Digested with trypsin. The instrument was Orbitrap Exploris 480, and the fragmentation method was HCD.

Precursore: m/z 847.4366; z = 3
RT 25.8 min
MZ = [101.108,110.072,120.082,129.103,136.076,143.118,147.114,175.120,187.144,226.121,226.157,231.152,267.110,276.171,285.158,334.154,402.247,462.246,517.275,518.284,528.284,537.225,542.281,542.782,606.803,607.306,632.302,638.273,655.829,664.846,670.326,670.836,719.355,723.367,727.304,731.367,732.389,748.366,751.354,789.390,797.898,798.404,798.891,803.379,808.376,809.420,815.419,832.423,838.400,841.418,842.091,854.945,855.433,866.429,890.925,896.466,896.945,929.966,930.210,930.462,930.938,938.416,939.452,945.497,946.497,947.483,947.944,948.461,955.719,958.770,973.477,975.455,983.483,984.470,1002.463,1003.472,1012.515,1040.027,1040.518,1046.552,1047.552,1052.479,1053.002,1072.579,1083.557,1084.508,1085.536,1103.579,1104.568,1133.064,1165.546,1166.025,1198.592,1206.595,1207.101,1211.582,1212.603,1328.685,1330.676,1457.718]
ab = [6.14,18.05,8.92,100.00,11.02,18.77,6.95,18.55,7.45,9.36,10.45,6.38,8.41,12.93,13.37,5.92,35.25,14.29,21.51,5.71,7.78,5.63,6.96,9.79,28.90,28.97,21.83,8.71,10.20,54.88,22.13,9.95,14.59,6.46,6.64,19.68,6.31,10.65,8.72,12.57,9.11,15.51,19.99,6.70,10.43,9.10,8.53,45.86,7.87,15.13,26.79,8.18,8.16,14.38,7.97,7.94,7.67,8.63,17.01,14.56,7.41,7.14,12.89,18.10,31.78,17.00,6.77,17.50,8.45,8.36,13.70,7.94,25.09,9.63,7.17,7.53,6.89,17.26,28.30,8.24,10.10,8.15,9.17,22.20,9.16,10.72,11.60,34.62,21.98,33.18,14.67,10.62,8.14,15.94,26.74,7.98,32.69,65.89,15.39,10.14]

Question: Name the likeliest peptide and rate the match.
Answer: KFWLAYHHEPQGTLTVDDGAVR (secure, 99%)

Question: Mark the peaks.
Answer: 101.108 a1, 110.072 immonium H, 120.082 immonium F, 136.076 immonium Y, 175.120 y1, 226.121 int(PQ), 267.110 int(HE), 276.171 b2, 334.154 int(FW), 402.247 y4, 462.246 b3, 517.275 y5, 542.281 b8++, 606.803 b9++, 607.306 y12-H2O++, 632.302 y6, 655.829 y13-H2O++, 664.846 y13++, 719.355 b11++, 731.367 y7, 789.390 b13-H2O++, 797.898 y15++, 798.404 b13++, 809.420 b6, 832.423 y8, 841.418 p-H2O+++, 854.945 b14++, 866.429 y16++, 896.466 b15-H2O++, 896.945 b15-NH3++, 939.452 y17-NH3++, 945.497 y9, 946.497 b7, 947.944 y17++, 983.483 y18++, 1012.515 b17++, 1040.027 y19++, 1046.552 y10, 1047.552 y10 isotope, 1083.557 b8, 1103.579 y11, 1133.064 y20++, 1206.595 y21++, 1207.101 y21++ isotope, 1212.603 b9, 1328.685 y13, 1457.718 y14

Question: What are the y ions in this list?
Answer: y1, y4, y5, y6, y7, y8, y9, y10, y11, y13, y14, y15, y16, y17, y18, y19, y20 and y21.

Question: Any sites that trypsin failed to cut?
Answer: Total missed: 1 (after K1).